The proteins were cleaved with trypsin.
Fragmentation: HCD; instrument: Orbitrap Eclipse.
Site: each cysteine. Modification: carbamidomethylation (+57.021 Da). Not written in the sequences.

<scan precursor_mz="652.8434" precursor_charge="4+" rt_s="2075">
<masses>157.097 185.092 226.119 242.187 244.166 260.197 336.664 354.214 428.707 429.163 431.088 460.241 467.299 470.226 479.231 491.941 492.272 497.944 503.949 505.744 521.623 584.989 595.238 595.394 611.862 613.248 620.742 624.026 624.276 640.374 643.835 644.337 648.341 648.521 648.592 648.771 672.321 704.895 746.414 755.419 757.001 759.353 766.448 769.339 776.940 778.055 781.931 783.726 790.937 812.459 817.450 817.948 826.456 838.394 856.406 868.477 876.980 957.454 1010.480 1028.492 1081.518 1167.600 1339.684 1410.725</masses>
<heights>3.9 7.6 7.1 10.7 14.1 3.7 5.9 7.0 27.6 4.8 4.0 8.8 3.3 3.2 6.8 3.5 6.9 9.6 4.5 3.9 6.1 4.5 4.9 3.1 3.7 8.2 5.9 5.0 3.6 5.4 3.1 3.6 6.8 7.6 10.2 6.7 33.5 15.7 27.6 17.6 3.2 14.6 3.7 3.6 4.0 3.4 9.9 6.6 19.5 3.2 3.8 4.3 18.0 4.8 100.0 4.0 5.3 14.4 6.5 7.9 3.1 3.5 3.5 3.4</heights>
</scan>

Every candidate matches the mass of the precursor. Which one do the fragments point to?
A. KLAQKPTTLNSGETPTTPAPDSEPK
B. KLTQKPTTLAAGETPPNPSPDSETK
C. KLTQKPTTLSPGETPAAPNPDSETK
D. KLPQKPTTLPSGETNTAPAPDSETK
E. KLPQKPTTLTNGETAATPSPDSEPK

The peptide is KLPQKPTTLTNGETAATPSPDSEPK (E). Matched b and y ions by option: 5 for A, 2 for B, 1 for C, 3 for D and 22 for E.

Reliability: secure, 99%
Peak assignments:
244.17,y2+
460.24,y4+
672.32,y6+
336.66,y6++
759.35,y7+
856.41,y8+
428.71,y8++
957.45,y9+
479.23,y9++
1028.49,y10+
242.19,b2+
467.30,b4+
595.39,b5+
611.86,b11++
640.37,b12++
704.90,b13++
755.42,b14++
503.95,b14+++
790.94,b15++
826.46,b16++
876.98,b17++
584.99,b17+++
838.39,y8-H2O+
470.23,y9-H2O++
1010.48,y10-H2O+
505.74,y10-H2O++
1081.52,y11-H2O+
746.41,b14-H2O++
781.93,b15-H2O++
817.45,b16-H2O++
817.95,b16-NH3++
648.34,precursor-H2O++++
648.59,precursor-NH3++++
157.10,int. PS-CO
185.09,int. PS
226.12,int. PQ
354.21,int. PQK
429.16,int. PDSE
613.25,int. PSPDSE